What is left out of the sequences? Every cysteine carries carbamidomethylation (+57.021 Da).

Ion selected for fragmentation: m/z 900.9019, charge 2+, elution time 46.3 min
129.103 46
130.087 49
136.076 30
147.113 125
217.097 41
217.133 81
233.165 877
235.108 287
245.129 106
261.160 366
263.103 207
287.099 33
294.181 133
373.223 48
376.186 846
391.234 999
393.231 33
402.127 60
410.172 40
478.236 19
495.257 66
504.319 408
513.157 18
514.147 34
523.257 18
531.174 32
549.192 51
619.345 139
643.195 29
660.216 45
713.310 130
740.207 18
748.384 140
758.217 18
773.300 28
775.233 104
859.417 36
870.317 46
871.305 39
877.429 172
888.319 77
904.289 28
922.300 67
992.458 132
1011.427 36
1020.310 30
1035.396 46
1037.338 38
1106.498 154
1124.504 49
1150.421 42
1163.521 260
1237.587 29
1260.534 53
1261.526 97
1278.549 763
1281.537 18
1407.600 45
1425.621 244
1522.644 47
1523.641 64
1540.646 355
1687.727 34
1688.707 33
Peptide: LFDFN[Deamidated]GNDEEDLPFK
Confidence in the match: confident, 99%
Elemental formula: C82H113N17O29
Calculated mass: 1799.7890 Da
Precursor mass error: +0.1 ppm
Matched intensity: 88%
Source protein: Adapter molecule crk (CRK, P46108)
Protein positions: 140-154
Organism: Homo sapiens
Order not fixed by the main ion series: none
Explained peaks:
- 129.103: y1-18
- 130.087: y1-17
- 147.113: y1
- 217.133: int(PF-28)
- 233.165: a2
- 235.108: int(FD-28)
- 245.129: int(PF)
- 261.160: b2
- 263.103: int(FD)
- 287.099: int(N[Deamidated]GN)
- 294.181: y2
- 373.223: y3-18
- 376.186: b3
- 391.234: y3
- 402.127: int(N[Deamidated]GND)
- 410.172: int(FDF)
- 495.257: a4
- 504.319: y4
- 523.257: b4
- 619.345: y5
- 713.310: y12^2+
- 748.384: y6
- 859.417: y7-18
- 877.429: y7
- 992.458: y8
- 1106.498: y9
- 1163.521: y10
- 1260.534: y11-18
- 1261.526: y11-17
- 1278.549: y11
- 1407.600: y12-18
- 1425.621: y12
- 1522.644: y13-18
- 1523.641: y13-18 M+1
- 1540.646: y13
- 1687.727: y14

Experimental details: The sample originates from Homo sapiens. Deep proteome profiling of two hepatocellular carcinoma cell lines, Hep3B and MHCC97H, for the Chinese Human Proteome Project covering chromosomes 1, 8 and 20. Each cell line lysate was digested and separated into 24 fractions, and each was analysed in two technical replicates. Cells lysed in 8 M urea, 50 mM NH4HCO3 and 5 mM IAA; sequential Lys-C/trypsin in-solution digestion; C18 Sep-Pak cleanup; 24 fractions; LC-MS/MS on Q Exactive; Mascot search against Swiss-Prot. Conditions of this sample: run type: fraction series; strain: Hep3B; material: cells; health: hepatocellular carcinoma; method: Q Exactive, data-dependent LC-MS/MS; fraction: fraction 4. Fragmentation type: HCD.